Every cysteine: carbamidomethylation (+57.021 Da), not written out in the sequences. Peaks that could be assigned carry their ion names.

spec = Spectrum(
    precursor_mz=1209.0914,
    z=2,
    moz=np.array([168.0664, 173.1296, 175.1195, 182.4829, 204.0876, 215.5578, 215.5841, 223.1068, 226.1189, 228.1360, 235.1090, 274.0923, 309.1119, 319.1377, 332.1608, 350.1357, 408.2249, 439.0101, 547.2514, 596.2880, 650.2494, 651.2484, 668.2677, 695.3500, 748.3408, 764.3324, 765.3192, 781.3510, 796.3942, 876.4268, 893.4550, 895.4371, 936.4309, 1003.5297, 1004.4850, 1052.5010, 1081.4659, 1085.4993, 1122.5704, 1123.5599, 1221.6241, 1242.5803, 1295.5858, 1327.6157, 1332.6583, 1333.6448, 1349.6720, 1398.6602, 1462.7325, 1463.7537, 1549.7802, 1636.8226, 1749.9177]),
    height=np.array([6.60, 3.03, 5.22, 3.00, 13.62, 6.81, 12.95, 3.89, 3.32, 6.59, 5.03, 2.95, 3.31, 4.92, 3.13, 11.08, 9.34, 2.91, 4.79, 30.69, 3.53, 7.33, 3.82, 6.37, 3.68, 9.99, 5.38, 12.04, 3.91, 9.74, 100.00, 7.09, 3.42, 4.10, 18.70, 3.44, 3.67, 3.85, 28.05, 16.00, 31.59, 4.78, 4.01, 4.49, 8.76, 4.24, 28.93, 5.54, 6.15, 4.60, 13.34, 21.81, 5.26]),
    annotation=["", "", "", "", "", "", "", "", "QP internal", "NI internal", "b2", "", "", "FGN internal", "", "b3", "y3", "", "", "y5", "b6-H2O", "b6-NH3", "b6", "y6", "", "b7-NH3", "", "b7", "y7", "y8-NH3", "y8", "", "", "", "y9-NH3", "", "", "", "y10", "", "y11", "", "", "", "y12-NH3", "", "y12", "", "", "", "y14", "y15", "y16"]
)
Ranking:
1. SFDFGNISSLQVTQPTVGMNFK (prob. 99%)
Theoretical neutral mass: 2416.1733 Da | Precursor error: -2.1 ppm | Share of listed intensity explained: 71% | Bond coverage: 13 of 21 | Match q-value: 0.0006

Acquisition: Sample: Danio rerio. Experimental condition: material: regenerating mandible tissue. Proteins were proteolysed with trypsin. MS/MS acquired on Q Exactive HF. Fragment m/z values are singly charged equivalents where a charge could be assigned, and as recorded otherwise.